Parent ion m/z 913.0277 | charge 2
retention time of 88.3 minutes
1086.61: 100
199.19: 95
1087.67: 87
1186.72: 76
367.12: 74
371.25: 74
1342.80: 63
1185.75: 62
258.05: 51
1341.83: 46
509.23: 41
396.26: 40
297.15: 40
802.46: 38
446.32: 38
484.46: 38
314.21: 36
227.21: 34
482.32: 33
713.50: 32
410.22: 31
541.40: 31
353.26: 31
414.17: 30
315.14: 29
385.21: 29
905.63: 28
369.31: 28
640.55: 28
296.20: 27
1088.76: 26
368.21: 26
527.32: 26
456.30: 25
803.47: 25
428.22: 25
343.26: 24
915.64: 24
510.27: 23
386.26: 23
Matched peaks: 446.32 y4; 802.46 y7; 915.64 y8; 1086.61 y10; 1185.75 y11; 1341.83 y13; 227.21 b2; 314.21 b3; 385.21 b4; 484.46 b5; 541.40 b6; 640.55 b7; 371.25 y3-H2O; 428.22 y4-H2O; 296.20 b3-H2O; 199.19 a2; 456.30 a5; 803.47 y7 isotope; 1087.67 y10 isotope
Hits:
* LISAVGVVGNIENLGLEK (99%)
Modifications: none | Molecular formula: C81H141N21O26 | Observed mass: 1824.041 Da | Stretches of unproven order: G9-N10, E12-L14, G15-K18

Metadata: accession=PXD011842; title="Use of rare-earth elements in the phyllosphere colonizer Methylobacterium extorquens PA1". Sample from Methylorubrum extorquens PA1. Sample details: strain: PA1; material: bacterial cells. Proteolytic enzyme: trypsin. The instrument was Orbitrap Fusion, and the fragmentation method was HCD. Fragment tolerance: 0.5 m/z.